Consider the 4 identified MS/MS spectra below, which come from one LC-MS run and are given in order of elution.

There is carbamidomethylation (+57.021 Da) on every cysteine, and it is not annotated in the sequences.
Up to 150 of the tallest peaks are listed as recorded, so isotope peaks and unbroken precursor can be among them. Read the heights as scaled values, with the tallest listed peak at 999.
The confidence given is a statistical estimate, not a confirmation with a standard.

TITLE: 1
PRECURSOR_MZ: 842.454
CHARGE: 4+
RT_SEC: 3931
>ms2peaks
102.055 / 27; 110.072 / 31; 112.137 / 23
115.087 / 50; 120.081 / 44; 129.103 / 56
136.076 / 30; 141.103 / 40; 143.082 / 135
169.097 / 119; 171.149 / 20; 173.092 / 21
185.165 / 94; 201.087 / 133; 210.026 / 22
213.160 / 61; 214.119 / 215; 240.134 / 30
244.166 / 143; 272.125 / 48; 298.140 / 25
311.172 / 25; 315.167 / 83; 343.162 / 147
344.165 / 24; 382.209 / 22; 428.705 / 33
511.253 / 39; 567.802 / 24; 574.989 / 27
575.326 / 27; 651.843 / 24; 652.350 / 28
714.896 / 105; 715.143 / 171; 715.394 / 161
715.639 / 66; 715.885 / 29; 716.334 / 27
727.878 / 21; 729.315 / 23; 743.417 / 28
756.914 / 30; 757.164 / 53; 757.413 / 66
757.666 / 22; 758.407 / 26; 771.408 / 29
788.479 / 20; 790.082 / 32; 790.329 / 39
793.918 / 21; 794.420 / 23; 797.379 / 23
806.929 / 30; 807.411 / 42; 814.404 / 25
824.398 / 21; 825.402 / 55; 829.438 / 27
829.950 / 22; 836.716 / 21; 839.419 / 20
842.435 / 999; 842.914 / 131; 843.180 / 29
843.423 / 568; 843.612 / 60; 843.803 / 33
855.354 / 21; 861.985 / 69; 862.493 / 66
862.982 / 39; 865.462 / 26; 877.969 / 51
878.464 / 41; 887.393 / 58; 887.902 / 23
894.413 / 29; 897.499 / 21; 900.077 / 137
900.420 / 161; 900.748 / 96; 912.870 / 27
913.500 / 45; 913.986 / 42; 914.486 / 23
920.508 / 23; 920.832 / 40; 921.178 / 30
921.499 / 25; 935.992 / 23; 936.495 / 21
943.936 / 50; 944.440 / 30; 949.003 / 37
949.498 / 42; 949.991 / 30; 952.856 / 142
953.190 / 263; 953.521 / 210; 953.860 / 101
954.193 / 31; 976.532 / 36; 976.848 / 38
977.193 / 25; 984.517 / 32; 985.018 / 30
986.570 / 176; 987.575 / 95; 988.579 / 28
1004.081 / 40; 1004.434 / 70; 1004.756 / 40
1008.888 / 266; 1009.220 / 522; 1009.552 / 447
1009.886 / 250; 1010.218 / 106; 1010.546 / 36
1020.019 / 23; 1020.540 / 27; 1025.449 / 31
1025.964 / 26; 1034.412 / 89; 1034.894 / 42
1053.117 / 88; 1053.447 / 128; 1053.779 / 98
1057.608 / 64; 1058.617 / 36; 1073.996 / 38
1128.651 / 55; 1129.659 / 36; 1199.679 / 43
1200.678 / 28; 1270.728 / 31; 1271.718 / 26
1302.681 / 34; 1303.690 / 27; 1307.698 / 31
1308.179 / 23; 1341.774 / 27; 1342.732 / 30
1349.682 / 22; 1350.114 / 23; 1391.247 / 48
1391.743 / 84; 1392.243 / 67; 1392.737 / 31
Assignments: y2 +PK at 244.17, y7 at 788.48, y9 +PT at 986.57, y10 +A at 1057.61, y11 +A at 1128.65, y12 +A at 1199.68, y13 +A at 1270.73, y14 +A at 1341.77, y19++ at 861.99, y19+++ at 574.99, y20++ +A at 897.50, y22++ +SA at 976.53, y30+++ at 920.51, y31+++ +P at 952.86, y33+++ +PA at 1008.89, b2 +AA at 143.08, b3 +A at 214.12, b4 +E at 343.16, b6 +PA at 511.25, y1-H2O at 129.10, b18-NH3++ at 814.40, a2 at 115.09, a4 at 315.17, int AAP at 240.13, int AAE at 272.13, int AEP at 298.14, int AAPA at 311.17, int PAAAA at 382.21, Imm-E at 102.06, Imm-Y at 136.08, b4 isotope at 344.17, y19+++ isotope at 575.33, y19++ isotope at 862.49, y31+++ isotope at 953.19, y31+++ 2nd isotope at 953.52, y31+++ 3rd isotope at 953.86, y9 isotope at 987.58, y9 2nd isotope at 988.58, y33+++ isotope at 1009.22, y33+++ 2nd isotope at 1009.55, y33+++ 3rd isotope at 1009.89, y10 isotope at 1058.62, y11 isotope at 1129.66, y12 isotope at 1200.68
Peptide: AAAEPAPPARPLESGSAAPAAAAAAAAAPTPGKYVPK
Certainty: 0.90

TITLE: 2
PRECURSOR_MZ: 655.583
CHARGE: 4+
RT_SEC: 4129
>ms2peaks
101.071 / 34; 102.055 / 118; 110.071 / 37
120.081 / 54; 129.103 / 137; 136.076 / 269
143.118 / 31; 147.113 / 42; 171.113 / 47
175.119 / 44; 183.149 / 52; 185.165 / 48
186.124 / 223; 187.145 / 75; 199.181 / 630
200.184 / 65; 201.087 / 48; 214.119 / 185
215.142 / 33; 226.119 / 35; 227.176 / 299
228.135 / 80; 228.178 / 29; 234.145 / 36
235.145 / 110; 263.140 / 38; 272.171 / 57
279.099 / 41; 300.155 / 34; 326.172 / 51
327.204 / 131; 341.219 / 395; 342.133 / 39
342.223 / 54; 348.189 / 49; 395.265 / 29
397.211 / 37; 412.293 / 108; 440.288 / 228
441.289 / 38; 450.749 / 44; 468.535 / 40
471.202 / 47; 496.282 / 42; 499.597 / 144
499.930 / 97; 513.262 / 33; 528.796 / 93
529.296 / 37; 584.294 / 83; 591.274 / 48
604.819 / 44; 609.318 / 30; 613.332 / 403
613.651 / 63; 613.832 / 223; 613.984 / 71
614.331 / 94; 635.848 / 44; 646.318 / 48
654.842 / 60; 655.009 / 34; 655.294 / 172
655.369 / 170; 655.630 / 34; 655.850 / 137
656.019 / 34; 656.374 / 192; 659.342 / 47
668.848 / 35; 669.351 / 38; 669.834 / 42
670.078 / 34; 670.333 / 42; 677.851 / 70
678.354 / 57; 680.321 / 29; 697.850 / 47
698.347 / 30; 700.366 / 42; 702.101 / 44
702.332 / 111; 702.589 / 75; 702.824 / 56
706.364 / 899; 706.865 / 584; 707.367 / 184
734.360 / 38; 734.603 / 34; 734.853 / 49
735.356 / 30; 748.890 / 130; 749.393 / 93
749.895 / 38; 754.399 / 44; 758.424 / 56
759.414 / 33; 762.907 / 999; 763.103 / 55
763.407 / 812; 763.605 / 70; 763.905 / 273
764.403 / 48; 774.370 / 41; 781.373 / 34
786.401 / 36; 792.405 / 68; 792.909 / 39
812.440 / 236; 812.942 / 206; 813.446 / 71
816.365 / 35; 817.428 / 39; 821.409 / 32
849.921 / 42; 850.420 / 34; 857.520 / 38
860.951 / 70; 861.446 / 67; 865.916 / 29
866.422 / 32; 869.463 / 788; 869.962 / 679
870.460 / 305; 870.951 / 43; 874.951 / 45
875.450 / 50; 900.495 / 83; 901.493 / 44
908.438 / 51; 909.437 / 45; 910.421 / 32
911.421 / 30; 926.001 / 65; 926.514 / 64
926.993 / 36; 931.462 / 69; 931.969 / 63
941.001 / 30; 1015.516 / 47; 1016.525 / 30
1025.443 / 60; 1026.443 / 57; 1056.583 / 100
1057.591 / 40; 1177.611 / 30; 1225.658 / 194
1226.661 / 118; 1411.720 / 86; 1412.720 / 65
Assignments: y1 +R at 175.12, y9 at 1056.58, y9++ at 528.80, y11++ +DV at 635.85, y12++ +E at 700.37, y13++ +P at 748.89, y13+++ at 499.60, y14++ +S at 792.41, y15++ +D at 849.92, y16++ +Y at 931.46, y21+++ at 786.40, b2 +VY at 263.14, b6 at 659.34, a2 at 235.15, Imm-E at 102.06, Imm-Y at 136.08, y13+++ isotope at 499.93, y9++ isotope at 529.30, y13++ isotope at 749.39, y13++ 2nd isotope at 749.90, y14++ isotope at 792.91, y15++ isotope at 850.42, y16++ isotope at 931.97, y9 isotope at 1057.59
Peptide: VYPLDAVYDSPEDVPEDVKANKR
Certainty: 0.90

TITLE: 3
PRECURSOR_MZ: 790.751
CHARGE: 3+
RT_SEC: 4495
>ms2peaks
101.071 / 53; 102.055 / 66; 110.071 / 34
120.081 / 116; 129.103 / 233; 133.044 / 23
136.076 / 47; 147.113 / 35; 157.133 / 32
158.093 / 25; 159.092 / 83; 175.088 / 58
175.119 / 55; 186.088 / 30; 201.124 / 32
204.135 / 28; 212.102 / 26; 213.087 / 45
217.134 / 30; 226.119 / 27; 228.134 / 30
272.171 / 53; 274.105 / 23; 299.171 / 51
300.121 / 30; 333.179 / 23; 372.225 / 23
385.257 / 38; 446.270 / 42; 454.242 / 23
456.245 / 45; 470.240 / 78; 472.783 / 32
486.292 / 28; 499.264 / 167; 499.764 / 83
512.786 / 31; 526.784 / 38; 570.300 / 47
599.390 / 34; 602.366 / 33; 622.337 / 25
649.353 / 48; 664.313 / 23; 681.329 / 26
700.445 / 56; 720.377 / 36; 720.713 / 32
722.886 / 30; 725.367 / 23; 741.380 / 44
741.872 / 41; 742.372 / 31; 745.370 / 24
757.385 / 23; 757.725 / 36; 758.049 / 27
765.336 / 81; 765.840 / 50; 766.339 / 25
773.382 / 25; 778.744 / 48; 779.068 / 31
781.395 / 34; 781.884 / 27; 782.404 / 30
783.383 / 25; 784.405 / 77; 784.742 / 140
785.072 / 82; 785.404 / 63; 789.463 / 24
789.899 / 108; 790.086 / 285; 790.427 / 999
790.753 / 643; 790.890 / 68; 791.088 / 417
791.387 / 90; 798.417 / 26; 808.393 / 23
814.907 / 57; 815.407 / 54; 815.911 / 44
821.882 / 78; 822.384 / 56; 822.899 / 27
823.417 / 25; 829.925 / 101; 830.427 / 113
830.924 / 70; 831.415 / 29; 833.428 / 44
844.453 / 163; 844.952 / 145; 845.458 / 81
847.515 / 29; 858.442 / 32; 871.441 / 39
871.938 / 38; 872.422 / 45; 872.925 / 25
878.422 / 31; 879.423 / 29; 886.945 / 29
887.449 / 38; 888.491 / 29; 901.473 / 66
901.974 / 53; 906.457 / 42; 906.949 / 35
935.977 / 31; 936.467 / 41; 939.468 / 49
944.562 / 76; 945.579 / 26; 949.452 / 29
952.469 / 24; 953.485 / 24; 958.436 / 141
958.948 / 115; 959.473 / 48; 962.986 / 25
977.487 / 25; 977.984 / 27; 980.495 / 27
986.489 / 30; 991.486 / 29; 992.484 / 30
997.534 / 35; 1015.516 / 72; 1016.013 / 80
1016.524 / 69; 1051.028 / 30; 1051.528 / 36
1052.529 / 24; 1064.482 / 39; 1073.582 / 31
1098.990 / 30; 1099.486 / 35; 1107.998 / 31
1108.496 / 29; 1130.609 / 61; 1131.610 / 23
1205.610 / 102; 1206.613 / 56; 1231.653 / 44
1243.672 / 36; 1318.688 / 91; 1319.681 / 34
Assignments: y1 +K at 147.11, y2 +G at 204.14, y3 +E at 333.18, y8 at 888.49, y11 +GGA at 1073.58, y12 +G at 1130.61, y13 +T at 1231.65, y14 +S at 1318.69, y20++ at 1015.52, y21++ +A at 1051.03, y23+++ +GL at 757.73, b5 at 456.25, b9 at 939.47, b9++ at 470.24, b10++ +I at 526.78, b11++ +S at 570.30, b16++ at 741.87, b19++ +SLE at 906.46, b20++ +L at 962.99, b8-H2O at 784.41, b18-NH3++ at 833.43, a2 at 129.10, precursor-H2O+++ at 784.74, precursor+++ at 790.75, int GGA at 186.09, Imm-E at 102.06, Imm-H at 110.07, b16++ isotope at 742.37, precursor-H2O+++ isotope at 785.07, precursor-H2O+++ 2nd isotope at 785.40, precursor+++ isotope at 791.09, y20++ isotope at 1016.01, y21++ isotope at 1051.53, y12 isotope at 1131.61, y14 isotope at 1319.68
Peptide: VGLADKMSHISTGGGASLELLEGK
Certainty: 0.99

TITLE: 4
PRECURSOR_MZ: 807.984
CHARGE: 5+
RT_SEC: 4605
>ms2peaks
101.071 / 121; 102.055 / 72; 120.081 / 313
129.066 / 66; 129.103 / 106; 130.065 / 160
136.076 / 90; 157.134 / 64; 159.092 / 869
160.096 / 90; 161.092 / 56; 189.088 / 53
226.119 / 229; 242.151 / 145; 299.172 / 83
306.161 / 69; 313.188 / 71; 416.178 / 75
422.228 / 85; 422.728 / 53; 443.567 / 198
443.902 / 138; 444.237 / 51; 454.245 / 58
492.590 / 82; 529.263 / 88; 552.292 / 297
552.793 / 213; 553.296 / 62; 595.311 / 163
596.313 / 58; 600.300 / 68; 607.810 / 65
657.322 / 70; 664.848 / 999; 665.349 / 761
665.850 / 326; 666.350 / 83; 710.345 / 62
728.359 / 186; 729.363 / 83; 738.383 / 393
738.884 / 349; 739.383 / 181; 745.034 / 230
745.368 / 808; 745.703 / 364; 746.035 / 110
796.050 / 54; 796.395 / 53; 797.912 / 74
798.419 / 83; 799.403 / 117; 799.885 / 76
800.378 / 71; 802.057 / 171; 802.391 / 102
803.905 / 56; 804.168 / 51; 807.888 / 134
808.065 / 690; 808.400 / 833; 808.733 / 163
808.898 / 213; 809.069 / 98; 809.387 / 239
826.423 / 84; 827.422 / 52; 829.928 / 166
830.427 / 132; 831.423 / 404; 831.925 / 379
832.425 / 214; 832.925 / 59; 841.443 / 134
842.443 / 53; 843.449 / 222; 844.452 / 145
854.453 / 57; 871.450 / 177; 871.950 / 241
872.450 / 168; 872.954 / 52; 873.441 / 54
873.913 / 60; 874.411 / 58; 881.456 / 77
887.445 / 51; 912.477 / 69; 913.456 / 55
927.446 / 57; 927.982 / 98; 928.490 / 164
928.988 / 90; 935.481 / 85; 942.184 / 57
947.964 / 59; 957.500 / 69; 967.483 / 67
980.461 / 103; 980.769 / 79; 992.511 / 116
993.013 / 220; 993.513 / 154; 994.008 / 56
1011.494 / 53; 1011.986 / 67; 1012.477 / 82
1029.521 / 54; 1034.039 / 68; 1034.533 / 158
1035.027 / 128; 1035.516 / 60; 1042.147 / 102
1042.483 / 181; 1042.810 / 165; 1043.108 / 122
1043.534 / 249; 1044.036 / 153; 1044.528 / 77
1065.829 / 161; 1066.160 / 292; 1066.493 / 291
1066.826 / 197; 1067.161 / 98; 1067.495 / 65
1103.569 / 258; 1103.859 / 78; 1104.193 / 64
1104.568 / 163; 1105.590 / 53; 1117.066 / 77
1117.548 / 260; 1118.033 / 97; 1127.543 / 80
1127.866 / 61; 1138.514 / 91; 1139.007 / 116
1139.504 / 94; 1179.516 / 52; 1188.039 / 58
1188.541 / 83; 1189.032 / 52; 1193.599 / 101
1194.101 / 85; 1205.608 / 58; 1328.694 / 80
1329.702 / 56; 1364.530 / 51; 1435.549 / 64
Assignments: y4 at 595.31, y5 +D at 710.35, y7 +PK at 935.48, y9 +PA at 1103.57, y9++ at 552.29, y11 +PQ at 1328.69, y11++ at 664.85, y11+++ at 443.57, y12++ +F at 738.38, y12+++ at 492.59, y13++ +W at 831.42, y28+++ at 1042.15, y29+++ +A at 1065.83, b2 +GA at 129.07, b3 +I at 242.15, b4 +A at 313.19, b6 +DT at 529.26, b7 +Q at 657.32, b8 +A at 728.36, b9 +I at 841.44, b10 +A at 912.48, b25++ at 1188.04, y10-NH3++ at 607.81, y14-H2O++ at 871.95, b25-NH3++ at 1179.52, a2 at 101.07, int PQ at 226.12, int ADTQ at 416.18, Imm-F at 120.08, Imm-Y at 136.08, Imm-W at 159.09, Imm-W isotope at 160.10, y11+++ isotope at 443.90, y11+++ 2nd isotope at 444.24, y9++ isotope at 552.79, y9++ 2nd isotope at 553.30, y4 isotope at 596.31, y11++ isotope at 665.35, y11++ 2nd isotope at 665.85, y11++ 3rd isotope at 666.35, b8 isotope at 729.36, y12++ isotope at 738.88, y12++ 2nd isotope at 739.38, y13++ isotope at 831.93, y13++ 2nd isotope at 832.43, y13++ 3rd isotope at 832.93, b9 isotope at 842.44, y14-H2O++ isotope at 872.45, y14-H2O++ 2nd isotope at 872.95, y28+++ isotope at 1042.48, y28+++ 2nd isotope at 1042.81, y29+++ isotope at 1066.16, y29+++ 2nd isotope at 1066.49, y29+++ 3rd isotope at 1066.83, y9 isotope at 1104.57, b25++ isotope at 1188.54, b25++ 2nd isotope at 1189.03, y11 isotope at 1329.70
Peptide: GAIADTQAIADACSSGHVAGYSGDVWFPQPAPKDHPWR
Certainty: 0.90

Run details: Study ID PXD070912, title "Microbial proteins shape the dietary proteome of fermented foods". Experimental condition: material: tempeh; extract: SDS lysate, S-Trap tryptic peptides. The protease used was trypsin. Which instrument and fragmentation? Orbitrap Exploris 480 and HCD.